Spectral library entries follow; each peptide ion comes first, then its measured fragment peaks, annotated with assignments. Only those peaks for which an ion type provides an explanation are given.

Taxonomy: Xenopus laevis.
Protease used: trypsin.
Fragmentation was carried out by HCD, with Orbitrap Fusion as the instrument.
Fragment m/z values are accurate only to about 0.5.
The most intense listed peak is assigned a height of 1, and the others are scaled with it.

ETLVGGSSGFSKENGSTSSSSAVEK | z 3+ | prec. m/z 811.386
147.03: 0.06 [y1] | 203.15: 0.06 [a2] | 213.09: 0.24 [b2-H2O] | 231.10: 0.14 [b2] | 258.07: 0.10 [y2-H2O]
276.15: 0.08 [y2] | 326.10: 0.31 [b3-H2O] | 344.13: 0.18 [b3] | 375.11: 0.06 [y3] | 425.11: 0.05 [b4-H2O]
443.26: 0.04 [b4] | 446.23: 0.03 [y4] | 533.22: 0.04 [y5] | 620.29: 0.05 [y6] | 707.22: 0.08 [y7]
749.36: 0.06 [y15++] | 794.31: 0.08 [y8] | 851.56: 0.07 [y17++] | 886.00: 0.08 [y18-H2O++] | 895.01: 0.18 [y18++]
938.45: 0.07 [y19++] | 966.98: 0.17 [y20++] | 986.57: 0.32 [y21-H2O++] | 995.49: 1.00 [y21++] | 1039.48: 0.05 [y11]
1045.12: 0.40 [y22++] | 1101.50: 0.10 [y23++] | 1153.51: 0.08 [y12] | 1154.45: 0.05 [y12 isotope] | 1282.41: 0.08 [y13]
1283.38: 0.04 [y13 isotope] | 1497.67: 0.03 [y15]
ID confidence: very strong, 99%

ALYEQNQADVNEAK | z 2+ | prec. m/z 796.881
129.07: 1.00 [y1-H2O] | 136.02: 0.63 [imm(Y)] | 147.08: 0.83 [y1] | 157.05: 0.42 [a2] | 218.17: 0.48 [y2]
348.15: 0.30 [b3] | 461.11: 0.80 [y4] | 462.17: 0.16 [y4 isotope] | 477.36: 0.25 [b4] | 746.22: 0.36 [y7]
874.34: 0.17 [y8] | 970.39: 0.22 [y9-H2O] | 988.35: 0.52 [y9] | 1116.35: 0.34 [y10] | 1117.21: 0.23 [y10 isotope]
1132.19: 0.16 [b10] | 1245.43: 0.35 [y11] | 1408.46: 0.18 [y12]
ID confidence: very strong, 99%

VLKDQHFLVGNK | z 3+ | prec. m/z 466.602
129.06: 1.00 [y1-H2O] | 147.03: 0.24 [y1] | 185.09: 0.49 [a2] | 244.08: 0.28 [y2-NH3] | 261.11: 0.12 [y2]
318.05: 0.28 [y3] | 396.13: 0.08 [y10+++] | 417.04: 0.25 [y4] | 530.22: 0.15 [y5] | 593.34: 0.19 [y10++]
677.31: 0.11 [y6] | 814.41: 0.07 [y7] | 868.28: 0.06 [b7] | 942.33: 0.02 [y8] | 1040.43: 0.02 [y9-NH3]
1041.50: 0.01 [y9-NH3 isotope] | 1057.47: 0.08 [y9] | 1058.47: 0.05 [y9 isotope]
ID confidence: very strong, 99%

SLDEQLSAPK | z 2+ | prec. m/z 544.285
129.09: 0.16 [y1-H2O] | 147.09: 0.10 [y1] | 173.12: 1.00 [a2] | 201.15: 0.22 [b2] | 226.13: 0.08 [y2-H2O]
244.10: 0.24 [y2] | 315.24: 0.15 [y3] | 316.06: 0.10 [b3] | 402.20: 0.12 [y4] | 403.21: 0.04 [y4 isotope]
515.24: 0.07 [y5] | 626.20: 0.09 [y6-NH3] | 643.20: 0.11 [y6] | 644.08: 0.05 [y6 isotope] | 754.28: 0.05 [y7-H2O]
772.23: 0.09 [y7] | 869.37: 0.04 [y8-H2O] | 870.30: 0.04 [y8-NH3] | 887.32: 0.50 [y8]
ID confidence: very strong, 99%